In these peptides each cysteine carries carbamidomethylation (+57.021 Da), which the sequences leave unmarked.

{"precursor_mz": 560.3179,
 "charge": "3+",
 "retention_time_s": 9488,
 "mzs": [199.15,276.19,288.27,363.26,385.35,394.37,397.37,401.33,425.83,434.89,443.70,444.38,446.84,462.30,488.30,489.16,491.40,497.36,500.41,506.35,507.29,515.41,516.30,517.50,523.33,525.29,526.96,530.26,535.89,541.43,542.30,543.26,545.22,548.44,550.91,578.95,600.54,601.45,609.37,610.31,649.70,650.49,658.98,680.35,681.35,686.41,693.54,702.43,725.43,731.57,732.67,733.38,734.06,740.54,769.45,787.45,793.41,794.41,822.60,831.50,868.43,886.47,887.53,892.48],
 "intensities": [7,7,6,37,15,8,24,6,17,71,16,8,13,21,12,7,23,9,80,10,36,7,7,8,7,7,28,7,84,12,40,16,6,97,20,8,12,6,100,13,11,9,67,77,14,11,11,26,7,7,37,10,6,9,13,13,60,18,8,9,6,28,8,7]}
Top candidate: QAPLLYTVIAFVSEK - 99%
Molecular formula: C80H127N17O22; Monoisotopic mass: 1677.9342 Da; Precursor error: -1.4 ppm; Matched intensity: 69%; Cleavages seen: 10 of 14; Stretches of unproven order: Q1-A2, P3-L5, E14-K15
Peak identities:
mz,ion
609.37,y5+
535.89,b10++
500.41,b9++
680.35,y6+
434.89,b8-H2O++
658.98,b12++
793.41,y7+
363.26,y3+
526.96,b10-H2O++
886.47,b8+
702.43,b13++
397.37,y7++
491.40,b9-H2O++
462.30,y4+
794.41,y7+ isotope
443.70,b8++
385.35,b7-H2O++
681.35,y6+ isotope
787.45,b7+
446.84,y8++
769.45,b7-H2O+
610.31,y5+ isotope
600.54,b11-H2O++
686.41,b6+
693.54,b13-H2O++
506.35,b5-NH3+
740.54,y13++
497.36,y9++
578.95,y10++
887.53,b8+ isotope
394.37,b7++
276.19,y2+
523.33,b5+
892.48,y8+
731.57,y13-H2O++

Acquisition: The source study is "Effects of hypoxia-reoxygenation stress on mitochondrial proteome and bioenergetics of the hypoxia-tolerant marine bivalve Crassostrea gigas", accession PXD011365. The origin of the sample is Magallana gigas. Recorded for this sample: material: gill mitochondria; extract: phosphoprotein-enriched mitochondrial proteins. The peptides come from proteins digested with trypsin. The data were collected using CID fragmentation. Fragment masses are of low resolution, good to about 0.5 m/z.